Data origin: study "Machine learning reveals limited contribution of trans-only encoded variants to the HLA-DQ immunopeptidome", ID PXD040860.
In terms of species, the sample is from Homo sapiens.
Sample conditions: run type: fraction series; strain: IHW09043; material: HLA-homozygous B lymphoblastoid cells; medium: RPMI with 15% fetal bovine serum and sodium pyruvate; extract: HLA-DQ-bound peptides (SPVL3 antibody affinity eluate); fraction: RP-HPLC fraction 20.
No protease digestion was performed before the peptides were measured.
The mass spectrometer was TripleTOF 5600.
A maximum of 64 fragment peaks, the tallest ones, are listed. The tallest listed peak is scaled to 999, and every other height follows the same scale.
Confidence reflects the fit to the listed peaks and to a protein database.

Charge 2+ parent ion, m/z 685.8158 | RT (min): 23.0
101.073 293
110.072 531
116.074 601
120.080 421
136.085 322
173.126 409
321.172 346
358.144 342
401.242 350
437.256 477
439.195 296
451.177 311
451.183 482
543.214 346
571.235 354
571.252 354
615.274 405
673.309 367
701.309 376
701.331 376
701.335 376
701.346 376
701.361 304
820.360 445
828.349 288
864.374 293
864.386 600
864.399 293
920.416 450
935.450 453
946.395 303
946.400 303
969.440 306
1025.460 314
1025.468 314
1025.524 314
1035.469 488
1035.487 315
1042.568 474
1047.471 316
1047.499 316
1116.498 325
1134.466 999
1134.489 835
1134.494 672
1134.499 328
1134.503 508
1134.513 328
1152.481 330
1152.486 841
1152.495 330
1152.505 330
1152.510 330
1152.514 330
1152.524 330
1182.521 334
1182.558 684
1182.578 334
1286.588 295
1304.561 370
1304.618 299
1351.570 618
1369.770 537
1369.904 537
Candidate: TSFDIHYGSGSLS
Reliability: 0.99
Modifications: none | Formula: C60H87N15O22 | Bonds covered: 6 of 12 | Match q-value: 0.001 | Order taken from the database: T1-S2, I5-H6, G8-S11, L12-S13
Peak annotations: 110.072 -> immonium H; 120.080 -> immonium F; 451.183 -> b4; 701.331 -> b6; 864.386 -> b7; 1035.469 -> y10; 1047.471 -> b10-H2O; 1134.489 -> b11-H2O; 1152.495 -> b11; 1182.558 -> y11